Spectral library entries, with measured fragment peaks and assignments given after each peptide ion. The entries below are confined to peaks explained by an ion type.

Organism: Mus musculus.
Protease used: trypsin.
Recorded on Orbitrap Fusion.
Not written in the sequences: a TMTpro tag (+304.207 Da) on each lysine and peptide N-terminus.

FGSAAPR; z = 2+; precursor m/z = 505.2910
moz 158.093 | rel 13 | ion y1-NH3
moz 175.119 | rel 27 | ion y1
moz 255.146 | rel 100 | ion y2-NH3
moz 272.173 | rel 47 | ion y2
moz 326.184 | rel 21 | ion y3-NH3
moz 343.210 | rel 14 | ion y3
moz 414.248 | rel 13 | ion y4
moz 452.284 | rel 15 | ion b1
moz 509.305 | rel 9 | ion b2
moz 558.302 | rel 16 | ion y6
moz 578.328 | rel 14 | ion b3-H2O
moz 596.338 | rel 40 | ion b3
moz 639.380 | rel 15 | ion a4
moz 649.364 | rel 11 | ion b4-H2O
moz 667.376 | rel 53 | ion b4
moz 738.413 | rel 32 | ion b5
Posterior probability: 0.99